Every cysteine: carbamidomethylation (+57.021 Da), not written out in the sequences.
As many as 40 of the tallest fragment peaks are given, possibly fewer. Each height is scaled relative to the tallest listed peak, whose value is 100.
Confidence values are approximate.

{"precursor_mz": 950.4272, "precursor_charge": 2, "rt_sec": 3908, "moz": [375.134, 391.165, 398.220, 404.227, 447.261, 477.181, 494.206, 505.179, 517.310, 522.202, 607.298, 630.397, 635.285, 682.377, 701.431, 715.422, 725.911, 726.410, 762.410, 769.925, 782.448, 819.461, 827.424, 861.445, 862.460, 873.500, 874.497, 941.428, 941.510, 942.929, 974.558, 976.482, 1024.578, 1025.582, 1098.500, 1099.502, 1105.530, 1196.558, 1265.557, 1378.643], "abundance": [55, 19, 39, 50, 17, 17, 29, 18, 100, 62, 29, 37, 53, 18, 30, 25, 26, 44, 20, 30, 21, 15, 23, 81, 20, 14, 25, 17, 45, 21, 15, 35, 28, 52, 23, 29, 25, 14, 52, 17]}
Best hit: MNEFICEDCAILTQR [almost certain, 99%]
Modifications: only the fixed ones; Elemental formula: C78H126N22O27S3; Theoretical neutral mass: 1898.8325 Da; Precursor mass error: +3.9 ppm; Share of listed intensity explained: 45%; Bonds covered: 9 of 14; Neutral mass: 1898.840 Da
Fragment assignments: 375.134 (b3), 404.227 (y3), 494.206 (a4), 505.179 (b4-NH3), 517.310 (y4), 522.202 (b4), 630.397 (y5), 635.285 (b5), 701.431 (y6), 941.428 (p-H2O(2+)), 976.482 (y8), 1105.530 (y9), 1265.557 (y10), 1378.643 (y11)

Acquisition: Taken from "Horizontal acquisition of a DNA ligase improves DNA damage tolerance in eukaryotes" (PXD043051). Species: Adineta vaga. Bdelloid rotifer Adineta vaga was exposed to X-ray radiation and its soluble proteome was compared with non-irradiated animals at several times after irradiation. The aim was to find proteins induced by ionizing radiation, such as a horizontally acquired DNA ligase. Experimental condition: material: whole animal soluble protein extract. Digested with trypsin. Instrument for these spectra: timsTOF Pro.